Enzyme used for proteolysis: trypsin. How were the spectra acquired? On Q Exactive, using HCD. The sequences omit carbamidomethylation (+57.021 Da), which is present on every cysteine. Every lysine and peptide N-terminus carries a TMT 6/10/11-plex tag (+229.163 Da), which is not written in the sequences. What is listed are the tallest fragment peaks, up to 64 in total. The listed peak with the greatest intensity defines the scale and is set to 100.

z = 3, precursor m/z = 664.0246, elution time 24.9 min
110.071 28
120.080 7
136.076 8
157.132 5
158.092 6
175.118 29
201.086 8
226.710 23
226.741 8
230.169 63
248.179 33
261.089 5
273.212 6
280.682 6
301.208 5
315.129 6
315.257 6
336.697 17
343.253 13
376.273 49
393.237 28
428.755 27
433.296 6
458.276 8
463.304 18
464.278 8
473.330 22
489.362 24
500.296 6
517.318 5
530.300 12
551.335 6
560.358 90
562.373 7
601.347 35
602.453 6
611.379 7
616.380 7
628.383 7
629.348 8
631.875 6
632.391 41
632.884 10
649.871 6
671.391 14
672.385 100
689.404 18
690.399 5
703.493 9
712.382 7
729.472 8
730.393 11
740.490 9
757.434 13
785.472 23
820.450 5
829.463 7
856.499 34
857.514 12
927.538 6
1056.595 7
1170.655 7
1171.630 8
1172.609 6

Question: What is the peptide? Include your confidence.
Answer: AASAAALAAENMEPSK
Match probability: 0.99
Also possible: nothing close

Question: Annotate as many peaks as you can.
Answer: int. AE = 201.09 | whole tag = 230.17 | int. ME = 261.09 | a1+ = 273.21 | y3++ = 280.68 | b1+ = 301.21 | int. AEN = 315.13 | y4-NH3++ = 336.70 | y1+ = 376.27 | y2+ = 463.30 | b4+ = 530.30 | y3+ = 560.36 | b5+ = 601.35 | y4-H2O+ = 671.39 | b6+ = 672.39 | y4+ = 689.40 | y4+ M+1 = 690.40 | b7+ = 785.47 | y5+ = 820.45 | b8+ = 856.50 | b8+ M+1 = 857.51 | b9+ = 927.54 | b10+ = 1056.60 | b11+ = 1170.66

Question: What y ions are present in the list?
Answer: y1, y2, y3, y4 and y5.